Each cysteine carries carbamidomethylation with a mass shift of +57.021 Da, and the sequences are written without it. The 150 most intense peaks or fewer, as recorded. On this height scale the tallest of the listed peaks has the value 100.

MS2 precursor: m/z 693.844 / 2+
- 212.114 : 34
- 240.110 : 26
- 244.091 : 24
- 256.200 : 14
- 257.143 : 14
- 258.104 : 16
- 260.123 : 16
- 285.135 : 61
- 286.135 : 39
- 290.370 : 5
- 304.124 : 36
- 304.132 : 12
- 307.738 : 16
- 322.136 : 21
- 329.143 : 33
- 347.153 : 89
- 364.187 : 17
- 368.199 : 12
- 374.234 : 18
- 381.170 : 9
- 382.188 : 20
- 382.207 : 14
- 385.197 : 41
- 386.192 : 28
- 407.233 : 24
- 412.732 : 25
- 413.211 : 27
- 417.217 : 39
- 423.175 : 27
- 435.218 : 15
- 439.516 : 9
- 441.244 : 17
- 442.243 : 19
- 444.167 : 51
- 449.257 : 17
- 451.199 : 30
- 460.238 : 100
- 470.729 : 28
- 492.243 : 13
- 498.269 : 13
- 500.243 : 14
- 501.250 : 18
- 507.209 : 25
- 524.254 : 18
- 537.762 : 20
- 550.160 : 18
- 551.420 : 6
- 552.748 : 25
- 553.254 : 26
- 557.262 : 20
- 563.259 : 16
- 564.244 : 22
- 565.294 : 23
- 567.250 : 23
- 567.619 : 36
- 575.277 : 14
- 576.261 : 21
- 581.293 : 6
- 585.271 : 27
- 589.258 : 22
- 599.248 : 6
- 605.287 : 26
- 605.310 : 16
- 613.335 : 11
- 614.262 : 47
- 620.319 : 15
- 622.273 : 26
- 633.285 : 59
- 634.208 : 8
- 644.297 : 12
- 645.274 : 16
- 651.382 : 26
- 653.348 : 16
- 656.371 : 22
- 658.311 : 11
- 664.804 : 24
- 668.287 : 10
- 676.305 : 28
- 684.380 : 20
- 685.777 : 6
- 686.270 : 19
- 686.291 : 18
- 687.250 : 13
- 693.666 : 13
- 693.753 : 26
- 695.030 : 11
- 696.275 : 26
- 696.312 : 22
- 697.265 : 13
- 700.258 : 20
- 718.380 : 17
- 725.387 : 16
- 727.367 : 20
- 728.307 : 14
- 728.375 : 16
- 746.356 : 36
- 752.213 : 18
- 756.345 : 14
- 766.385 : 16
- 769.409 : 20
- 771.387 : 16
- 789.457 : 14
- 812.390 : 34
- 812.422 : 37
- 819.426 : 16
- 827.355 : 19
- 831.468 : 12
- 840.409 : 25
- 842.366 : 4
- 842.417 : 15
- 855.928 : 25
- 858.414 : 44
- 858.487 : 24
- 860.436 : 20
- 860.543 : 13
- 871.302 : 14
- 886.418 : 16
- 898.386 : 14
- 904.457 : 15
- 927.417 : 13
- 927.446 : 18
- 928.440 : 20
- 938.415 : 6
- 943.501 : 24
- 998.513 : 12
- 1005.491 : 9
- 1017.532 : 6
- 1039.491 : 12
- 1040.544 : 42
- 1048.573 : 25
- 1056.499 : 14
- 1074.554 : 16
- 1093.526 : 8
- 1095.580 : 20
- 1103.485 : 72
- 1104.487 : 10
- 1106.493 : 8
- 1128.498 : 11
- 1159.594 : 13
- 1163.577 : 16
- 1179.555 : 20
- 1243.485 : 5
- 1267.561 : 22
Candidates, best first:
1. STSAIDPVSFSLY - likely
Ions assigned:
m/z 460.24: b5
m/z 347.15: b4
m/z 858.41: b9
m/z 1040.54: y9
m/z 812.42: y7
m/z 329.14: b4-H2O
m/z 840.41: b9-H2O
m/z 557.26: b6-H2O
m/z 927.45: y8
m/z 364.19: y3-H2O
m/z 258.10: b3-H2O
m/z 771.39: b8
m/z 575.28: b6
m/z 1005.49: b10

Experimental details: Derived from Caulobacter vibrioides NA1000. Sample details: strain: NA1000; medium: PYE. The digestion used trypsin. Mass spectrometer used: timsTOF Pro.